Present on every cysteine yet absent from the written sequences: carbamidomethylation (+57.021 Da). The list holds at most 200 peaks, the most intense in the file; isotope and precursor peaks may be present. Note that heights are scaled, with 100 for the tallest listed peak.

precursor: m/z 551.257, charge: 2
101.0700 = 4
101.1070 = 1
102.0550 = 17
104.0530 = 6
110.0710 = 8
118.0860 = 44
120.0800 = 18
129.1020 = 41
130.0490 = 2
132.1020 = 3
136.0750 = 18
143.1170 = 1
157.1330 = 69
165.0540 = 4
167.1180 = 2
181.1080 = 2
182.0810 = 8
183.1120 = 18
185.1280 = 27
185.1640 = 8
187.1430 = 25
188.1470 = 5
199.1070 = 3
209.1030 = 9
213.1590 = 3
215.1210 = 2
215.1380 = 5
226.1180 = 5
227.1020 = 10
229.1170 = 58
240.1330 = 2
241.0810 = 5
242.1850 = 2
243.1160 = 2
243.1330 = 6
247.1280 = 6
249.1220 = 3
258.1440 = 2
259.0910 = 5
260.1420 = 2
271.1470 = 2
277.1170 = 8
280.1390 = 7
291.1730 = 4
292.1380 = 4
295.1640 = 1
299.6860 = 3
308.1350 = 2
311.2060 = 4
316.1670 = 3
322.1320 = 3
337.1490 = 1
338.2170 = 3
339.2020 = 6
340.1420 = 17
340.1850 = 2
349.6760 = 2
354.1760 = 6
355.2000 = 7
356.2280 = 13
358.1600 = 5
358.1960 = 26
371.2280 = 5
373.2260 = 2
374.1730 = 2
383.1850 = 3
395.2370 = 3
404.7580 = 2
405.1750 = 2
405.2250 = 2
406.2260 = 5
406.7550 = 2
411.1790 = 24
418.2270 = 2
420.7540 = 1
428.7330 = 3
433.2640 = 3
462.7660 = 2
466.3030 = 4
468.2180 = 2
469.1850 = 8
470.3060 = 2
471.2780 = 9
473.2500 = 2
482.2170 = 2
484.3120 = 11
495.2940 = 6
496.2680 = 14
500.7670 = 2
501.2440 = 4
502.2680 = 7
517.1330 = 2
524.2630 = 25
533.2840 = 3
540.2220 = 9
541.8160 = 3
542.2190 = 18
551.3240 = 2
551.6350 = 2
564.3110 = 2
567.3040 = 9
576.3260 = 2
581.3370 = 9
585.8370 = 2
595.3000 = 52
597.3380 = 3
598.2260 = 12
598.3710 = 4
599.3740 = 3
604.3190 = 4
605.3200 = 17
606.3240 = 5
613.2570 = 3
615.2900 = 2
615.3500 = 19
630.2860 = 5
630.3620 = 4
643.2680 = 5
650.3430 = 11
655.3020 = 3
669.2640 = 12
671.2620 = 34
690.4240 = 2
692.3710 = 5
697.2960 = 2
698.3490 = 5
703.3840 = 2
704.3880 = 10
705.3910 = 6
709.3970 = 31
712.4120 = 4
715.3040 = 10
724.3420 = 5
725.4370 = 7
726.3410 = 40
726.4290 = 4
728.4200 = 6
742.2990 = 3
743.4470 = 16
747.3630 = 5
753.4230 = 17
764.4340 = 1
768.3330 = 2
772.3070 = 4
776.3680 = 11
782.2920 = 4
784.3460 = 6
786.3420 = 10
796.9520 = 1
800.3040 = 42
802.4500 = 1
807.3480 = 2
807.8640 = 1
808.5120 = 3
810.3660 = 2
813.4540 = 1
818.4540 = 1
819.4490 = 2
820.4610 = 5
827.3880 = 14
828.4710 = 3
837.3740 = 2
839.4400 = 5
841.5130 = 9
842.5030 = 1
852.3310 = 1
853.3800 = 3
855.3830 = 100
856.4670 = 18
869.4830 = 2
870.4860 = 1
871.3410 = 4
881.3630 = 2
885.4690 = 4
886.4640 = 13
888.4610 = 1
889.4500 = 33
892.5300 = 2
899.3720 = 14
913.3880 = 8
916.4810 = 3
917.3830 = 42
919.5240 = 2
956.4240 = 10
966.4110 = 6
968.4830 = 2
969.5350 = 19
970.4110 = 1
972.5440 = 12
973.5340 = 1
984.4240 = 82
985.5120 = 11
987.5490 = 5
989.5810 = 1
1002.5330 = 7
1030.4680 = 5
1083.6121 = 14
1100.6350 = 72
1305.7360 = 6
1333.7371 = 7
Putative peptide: ALMAHAMEEV - 0.99
Mods: none
Elemental formula: C46H76N12O15S2
Theoretical neutral mass: 1100.4995 Da
Bond coverage: 9 of 9
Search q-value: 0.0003
Observed mass: 1100.499 Da
Residues whose order the peaks leave open: none
Peak labels: 102.0550: Imm-E, 104.0530: Imm-M, 110.0710: Imm-H, 118.0860: y1, 157.1330: a2, 167.1180: b2-H2O, 185.1280: b2, 229.1170: y2-H2O, 247.1280: y2, 280.1390: int AHA, 316.1670: b3, 340.1420: int MAH, 358.1600: y6²⁺, 411.1790: int MAHA, 469.1850: int HAME, 496.2680: a5, 524.2630: b5, 567.3040: a6, 595.3000: b6, 697.2960: y6-H2O, 698.3490: a7, 715.3040: y6, 726.3410: b7, 768.3330: y7-H2O, 786.3420: y7, 827.3880: a8, 837.3740: b8-H2O, 855.3830: b8, 899.3720: y8-H2O, 917.3830: y8, 956.4240: a9, 966.4110: b9-H2O, 984.4240: b9, 1030.4680: y9

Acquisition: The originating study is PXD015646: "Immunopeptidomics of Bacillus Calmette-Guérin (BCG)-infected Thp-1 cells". Conditions of this sample: organism: Homo sapiens infected with Mycobacterium bovis BCG; strain: THP-1; material: macrophage-like cells (PMA-differentiated); treatment: infection with BCG-GFP; extract: HLA class I-bound peptides (W6/32 immunoprecipitation); fraction: pooled odd HPLC fractions. Was there a digestion step? No, the peptides were measured without protease treatment. The measurements were made on Orbitrap Fusion Lumos.